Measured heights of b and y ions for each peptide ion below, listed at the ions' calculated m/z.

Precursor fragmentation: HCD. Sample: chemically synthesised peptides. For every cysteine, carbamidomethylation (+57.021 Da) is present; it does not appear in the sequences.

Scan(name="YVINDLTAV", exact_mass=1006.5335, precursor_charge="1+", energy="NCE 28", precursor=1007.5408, peaks=[(189.1234, 3, "y2"), (263.1390, 67, "b2"), (290.1711, 6, "y3"), (376.2231, 30, "b3"), (403.2551, 4, "y4"), (490.2660, 16, "b4"), (605.2930, 100, "b5"), (632.3250, 5, "y6"), (718.3770, 29, "b6"), (745.4091, 7, "y7"), (819.4247, 20, "b7"), (890.4618, 13, "b8")])

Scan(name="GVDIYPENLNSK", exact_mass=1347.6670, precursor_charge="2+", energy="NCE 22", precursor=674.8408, peaks=[(157.0972, 5, "b2"), (272.1241, 24, "b3"), (348.1878, 2, "y3"), (385.2082, 24, "b4"), (401.2087, 4, "y7++"), (482.7404, 7, "y8++"), (539.2824, 2, "y9++"), (548.2715, 22, "b5"), (575.3148, 1, "y5"), (596.7958, 4, "y10++"), (704.3574, 1, "y6"), (801.4101, 100, "y7"), (964.4734, 55, "y8"), (1077.5575, 6, "y9"), (1192.5845, 10, "y10")])

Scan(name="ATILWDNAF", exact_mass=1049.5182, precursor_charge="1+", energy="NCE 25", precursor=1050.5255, peaks=[(286.1761, 35, "b3"), (351.1663, 6, "y3"), (399.2602, 90, "b4"), (466.1932, 5, "y4"), (585.3395, 49, "b5"), (652.2725, 57, "y5"), (700.3665, 28, "b6"), (765.3566, 34, "y6"), (814.4094, 26, "b7"), (878.4407, 9, "y7"), (885.4465, 100, "b8")])

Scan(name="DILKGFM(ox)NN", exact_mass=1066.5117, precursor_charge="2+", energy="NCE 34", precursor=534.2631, peaks=[(133.0608, 50, "y1"), (229.1183, 100, "b2"), (247.1037, 23, "y2"), (342.2024, 12, "b3"), (394.1391, 10, "y3"), (411.2149, 4, "b7++"), (468.2364, 2, "b8++"), (470.2973, 2, "b4"), (527.3188, 6, "b5"), (541.2075, 1, "y4"), (598.2290, 3, "y5"), (674.3872, 15, "b6"), (726.3239, 19, "y6"), (821.4226, 13, "b7"), (839.4080, 36, "y7"), (935.4655, 5, "b8")])

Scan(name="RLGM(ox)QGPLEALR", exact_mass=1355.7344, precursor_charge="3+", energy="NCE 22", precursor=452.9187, peaks=[(175.1190, 12, "y1"), (237.6283, 12, "b4++"), (270.1924, 5, "b2"), (288.2030, 7, "y2"), (301.6576, 23, "b5++"), (327.2139, 7, "b3"), (330.1683, 84, "b6++"), (349.7134, 53, "y6++"), (359.2401, 23, "y3"), (378.2242, 12, "y7++"), (378.6947, 12, "b7++"), (435.2367, 9, "b8++"), (474.2493, 19, "b4"), (488.2827, 58, "y4"), (499.7580, 5, "b9++"), (515.7711, 5, "y9++"), (535.2766, 5, "b10++"), (601.3668, 30, "y5"), (659.3293, 42, "b6"), (698.4196, 100, "y6"), (755.4410, 19, "y7"), (869.4662, 2, "b8")])

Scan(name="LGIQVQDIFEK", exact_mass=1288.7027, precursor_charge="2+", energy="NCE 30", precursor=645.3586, peaks=[(147.1128, 12, "y1"), (171.1128, 17, "b2"), (276.1554, 12, "y2"), (284.1969, 18, "b3"), (390.2003, 3, "y6++"), (412.2554, 21, "b4"), (423.2238, 35, "y3"), (503.7638, 11, "y8++"), (511.3239, 9, "b5"), (536.3079, 18, "y4"), (560.3058, 12, "y9++"), (588.8166, 1, "y10++"), (639.3824, 3, "b6"), (651.3348, 27, "y5"), (754.4094, 6, "b7"), (779.3934, 64, "y6"), (867.4935, 2, "b8"), (878.4618, 100, "y7"), (1006.5204, 65, "y8"), (1119.6045, 6, "y9"), (1176.6259, 27, "y10")])